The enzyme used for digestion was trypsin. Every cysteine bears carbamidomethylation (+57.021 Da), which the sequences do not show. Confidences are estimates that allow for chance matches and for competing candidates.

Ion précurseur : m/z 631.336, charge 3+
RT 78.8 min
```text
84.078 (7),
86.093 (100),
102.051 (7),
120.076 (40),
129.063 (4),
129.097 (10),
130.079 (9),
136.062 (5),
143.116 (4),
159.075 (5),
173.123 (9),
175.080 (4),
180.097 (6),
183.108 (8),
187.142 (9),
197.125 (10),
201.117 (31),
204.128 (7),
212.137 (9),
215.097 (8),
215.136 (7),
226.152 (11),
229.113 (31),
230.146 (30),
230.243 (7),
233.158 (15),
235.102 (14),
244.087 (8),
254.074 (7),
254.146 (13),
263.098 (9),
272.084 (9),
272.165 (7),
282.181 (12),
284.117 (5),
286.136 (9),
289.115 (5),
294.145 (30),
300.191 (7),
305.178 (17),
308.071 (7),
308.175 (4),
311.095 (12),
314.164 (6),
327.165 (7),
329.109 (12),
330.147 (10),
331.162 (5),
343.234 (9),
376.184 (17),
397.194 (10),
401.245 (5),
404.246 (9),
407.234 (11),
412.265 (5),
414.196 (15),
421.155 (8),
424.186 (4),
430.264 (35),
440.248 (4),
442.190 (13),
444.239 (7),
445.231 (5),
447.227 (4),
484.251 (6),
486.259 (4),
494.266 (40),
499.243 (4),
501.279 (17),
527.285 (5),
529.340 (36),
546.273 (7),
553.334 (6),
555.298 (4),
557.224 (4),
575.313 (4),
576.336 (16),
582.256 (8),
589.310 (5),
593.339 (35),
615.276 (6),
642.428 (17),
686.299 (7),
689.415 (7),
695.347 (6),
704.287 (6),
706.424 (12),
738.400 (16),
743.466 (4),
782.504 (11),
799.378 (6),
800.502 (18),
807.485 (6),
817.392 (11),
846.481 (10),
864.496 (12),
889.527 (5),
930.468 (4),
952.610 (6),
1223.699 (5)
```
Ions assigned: 86.093 is imm. L/I, 305.178 is y3, 576.336 is y6, 738.400 is y14-18^2, 286.136 is b3, 404.246 is y4, 84.078 is imm. K-17, 102.051 is imm. E, 204.128 is y2, 689.415 is y7, 546.273 is b5, 889.527 is y9
Top hit: DGIIM(ox)CLLAAEITAVTGK
How sure: fairly confident
Modified residues: oxidation on M5
Bonds covered: 8 of 17
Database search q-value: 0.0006
Measured neutral mass: 1890.986 Da